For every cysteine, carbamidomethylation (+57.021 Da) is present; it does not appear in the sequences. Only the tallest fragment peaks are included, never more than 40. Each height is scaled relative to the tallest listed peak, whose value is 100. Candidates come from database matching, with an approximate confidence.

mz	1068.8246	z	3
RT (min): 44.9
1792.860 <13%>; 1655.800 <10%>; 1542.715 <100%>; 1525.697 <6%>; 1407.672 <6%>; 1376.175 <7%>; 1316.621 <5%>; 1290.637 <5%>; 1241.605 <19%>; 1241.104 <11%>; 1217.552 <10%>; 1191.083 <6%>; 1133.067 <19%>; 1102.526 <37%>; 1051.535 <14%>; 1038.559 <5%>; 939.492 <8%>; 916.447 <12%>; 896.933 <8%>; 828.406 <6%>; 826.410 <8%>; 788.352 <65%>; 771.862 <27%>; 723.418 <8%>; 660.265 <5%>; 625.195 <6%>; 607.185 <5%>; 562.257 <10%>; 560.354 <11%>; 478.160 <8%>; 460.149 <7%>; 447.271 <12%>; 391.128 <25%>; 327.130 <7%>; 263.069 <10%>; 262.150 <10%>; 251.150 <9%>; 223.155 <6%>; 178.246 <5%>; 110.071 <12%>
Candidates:
1. M[+15.9949]DQSM[+15.9949]VTDYPLVHIPEVDWKPENGESR [99%]
Modifications: oxidation on M1 and oxidation on M5; Formula: C138H210N36O48S2; Bonds covered: 17 of 26; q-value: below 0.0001; Neutral mass: 3203.452 Da; Residues the ladder does not order: M1-D2, T7-D8, P10-V12, P15-E16, P21-E22, N23-E25, S26-R27
Identified fragments: 1542.715: y13 | 788.352: y7 | 1102.526: y9 | 771.862: y13^2+ | 391.128: b3 | 1241.605: y21^2+ iso1 | 1133.067: y19^2+ | 1051.535: y18^2+ | 1792.860: y15 | 110.071: Imm-H | 916.447: y8 | 447.271: internal PLVH | 1241.104: y21^2+ | 560.354: internal PLVHI | 1217.552: y10 | 562.257: y5 | 1655.800: y14 | 263.069: b2 | 262.150: y2 | 251.150: internal HI | 478.160: b4 | 896.933: y15^2+ | 327.130: b3-CH4SO | 460.149: b4-H2O | 828.406: y14^2+ | 1407.672: y24^2+ | 625.195: b5 | 1525.697: y13-NH3 | 223.155: internal HI-CO | 1290.637: y22^2+ | 1316.621: y11 | 607.185: b5-H2O | 660.265: b6-CH4SO

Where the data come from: The sample was sourced from Prevotella intermedia ATCC 25611 = DSM 20706. Experimental condition: strain: ATCC 25611. The enzyme used for digestion was trypsin. Instrument: Orbitrap Fusion Lumos.